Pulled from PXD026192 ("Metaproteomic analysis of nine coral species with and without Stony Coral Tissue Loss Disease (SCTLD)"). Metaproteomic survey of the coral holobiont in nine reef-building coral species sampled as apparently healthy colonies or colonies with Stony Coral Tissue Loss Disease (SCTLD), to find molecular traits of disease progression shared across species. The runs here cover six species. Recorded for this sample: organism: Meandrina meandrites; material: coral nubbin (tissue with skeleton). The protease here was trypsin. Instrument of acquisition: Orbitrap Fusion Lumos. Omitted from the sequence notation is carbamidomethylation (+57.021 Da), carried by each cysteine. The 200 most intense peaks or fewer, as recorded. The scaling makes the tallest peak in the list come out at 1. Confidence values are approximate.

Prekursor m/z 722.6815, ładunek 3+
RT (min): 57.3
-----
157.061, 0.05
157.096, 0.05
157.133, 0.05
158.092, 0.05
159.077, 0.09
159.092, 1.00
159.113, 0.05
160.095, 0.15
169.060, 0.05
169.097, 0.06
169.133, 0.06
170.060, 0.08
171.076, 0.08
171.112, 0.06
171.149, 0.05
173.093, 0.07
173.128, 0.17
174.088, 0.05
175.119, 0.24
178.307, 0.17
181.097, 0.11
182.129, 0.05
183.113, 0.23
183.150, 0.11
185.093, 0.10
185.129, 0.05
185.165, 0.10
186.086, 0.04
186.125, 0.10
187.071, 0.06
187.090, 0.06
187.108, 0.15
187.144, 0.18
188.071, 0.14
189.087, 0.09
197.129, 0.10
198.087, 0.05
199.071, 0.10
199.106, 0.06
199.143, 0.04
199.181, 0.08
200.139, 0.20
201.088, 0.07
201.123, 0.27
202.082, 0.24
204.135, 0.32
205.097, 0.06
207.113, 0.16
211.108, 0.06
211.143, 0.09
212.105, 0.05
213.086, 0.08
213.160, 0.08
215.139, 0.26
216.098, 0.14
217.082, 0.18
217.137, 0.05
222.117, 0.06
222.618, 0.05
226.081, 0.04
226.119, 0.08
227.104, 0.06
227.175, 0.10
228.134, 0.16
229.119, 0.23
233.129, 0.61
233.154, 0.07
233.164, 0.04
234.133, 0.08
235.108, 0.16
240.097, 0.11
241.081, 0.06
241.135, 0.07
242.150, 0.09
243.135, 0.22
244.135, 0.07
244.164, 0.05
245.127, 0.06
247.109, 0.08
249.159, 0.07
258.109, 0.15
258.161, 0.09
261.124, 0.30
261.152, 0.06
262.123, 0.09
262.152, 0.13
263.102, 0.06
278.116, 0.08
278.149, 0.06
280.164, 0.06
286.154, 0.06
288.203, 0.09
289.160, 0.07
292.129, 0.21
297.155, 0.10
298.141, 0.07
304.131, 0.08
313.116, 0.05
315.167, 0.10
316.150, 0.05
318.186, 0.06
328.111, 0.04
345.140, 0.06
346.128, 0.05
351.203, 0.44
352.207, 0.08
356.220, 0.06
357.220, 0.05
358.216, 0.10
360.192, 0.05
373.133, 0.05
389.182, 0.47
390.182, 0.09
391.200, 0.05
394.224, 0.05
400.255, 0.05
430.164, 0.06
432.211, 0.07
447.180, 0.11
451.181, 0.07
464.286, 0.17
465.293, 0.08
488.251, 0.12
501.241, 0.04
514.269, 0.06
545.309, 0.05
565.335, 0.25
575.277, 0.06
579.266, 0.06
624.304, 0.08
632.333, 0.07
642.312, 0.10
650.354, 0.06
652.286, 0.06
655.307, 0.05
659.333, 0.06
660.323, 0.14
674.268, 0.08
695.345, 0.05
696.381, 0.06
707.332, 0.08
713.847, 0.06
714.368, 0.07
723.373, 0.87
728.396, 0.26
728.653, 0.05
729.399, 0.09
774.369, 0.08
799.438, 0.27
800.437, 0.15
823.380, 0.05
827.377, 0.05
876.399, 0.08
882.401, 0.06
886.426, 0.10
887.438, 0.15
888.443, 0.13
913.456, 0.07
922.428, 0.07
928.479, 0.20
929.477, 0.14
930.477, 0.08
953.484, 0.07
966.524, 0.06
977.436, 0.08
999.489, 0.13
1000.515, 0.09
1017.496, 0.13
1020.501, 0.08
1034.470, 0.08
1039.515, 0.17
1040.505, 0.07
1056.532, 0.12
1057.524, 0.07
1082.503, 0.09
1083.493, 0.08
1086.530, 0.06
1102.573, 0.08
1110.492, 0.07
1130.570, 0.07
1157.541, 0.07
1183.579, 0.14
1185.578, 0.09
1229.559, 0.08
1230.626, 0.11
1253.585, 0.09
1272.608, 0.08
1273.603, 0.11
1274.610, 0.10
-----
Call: LDSSTGVYASEQEAYTLFGK (99%)
Modifications: none; Theoretical neutral mass: 2165.0164 Da; Precursor mass error: +2.9 ppm; Matched intensity: 23%; Backbone bonds with an ion: 14 of 19; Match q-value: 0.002
Fragment annotation:
186.125 → y2-H2O
187.108 → y2-NH3
201.123 → a2
204.135 → y2
211.108 → b2-H2O
229.119 → b2
298.141 → b3-H2O
316.150 → b3
345.140 → int(SEQ)
351.203 → y3
352.207 → y3+i
391.200 → int(GVYA)
451.181 → int(YASE)
464.286 → y4
465.293 → y4+i
565.335 → y5
642.312 → b7-H2O
660.323 → b7
728.396 → y6
729.399 → y6+i
799.438 → y7
800.437 → y7+i
823.380 → b8
928.479 → y8
929.477 → y8+i
930.477 → y8+2i
1039.515 → y9-NH3
1056.532 → y9
1082.503 → a11
1110.492 → b11
1185.578 → y10
1272.608 → y11
1273.603 → y11+i
1274.610 → y11+2i